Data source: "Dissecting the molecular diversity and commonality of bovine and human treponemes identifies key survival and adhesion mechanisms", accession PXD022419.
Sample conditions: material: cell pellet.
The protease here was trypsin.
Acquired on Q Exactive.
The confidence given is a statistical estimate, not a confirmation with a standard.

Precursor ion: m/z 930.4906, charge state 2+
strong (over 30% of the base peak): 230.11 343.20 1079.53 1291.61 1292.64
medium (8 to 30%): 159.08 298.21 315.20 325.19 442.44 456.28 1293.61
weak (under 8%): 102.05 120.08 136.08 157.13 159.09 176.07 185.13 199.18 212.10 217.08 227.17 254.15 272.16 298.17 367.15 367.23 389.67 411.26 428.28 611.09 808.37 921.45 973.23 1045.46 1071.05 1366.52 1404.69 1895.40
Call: SAAILLPDGTLMLNMSGR [90%]
Formula: C79H138N22O25S2
Calculated mass: 1858.9645 Da
Error: +1.2 ppm
Share of listed intensity explained: 72%
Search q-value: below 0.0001
From protein: Lipoprotein (HMPREF9195_02205, A0AA87NPY4)
Residues: 315-332
Measured neutral mass: 1858.967 Da
Residues whose order the peaks leave open: S1-A2, P7-D8, G9-T10, M12-R18
Explained peaks:
  1291.61 y12
  343.20 b4
  230.11 b3
  1079.53 y10
  159.08 b2
  325.19 b4-18
  315.20 a4
  298.21 internal AIL
  456.28 b5
  1404.69 y13
  921.45 y8
  185.13 internal AI
  428.28 a5
  227.17 internal IL
  808.37 y7
  254.15 internal GTL-18
  212.10 b3-18
  157.13 internal AI-28
  199.18 internal IL-28
  272.16 internal GTL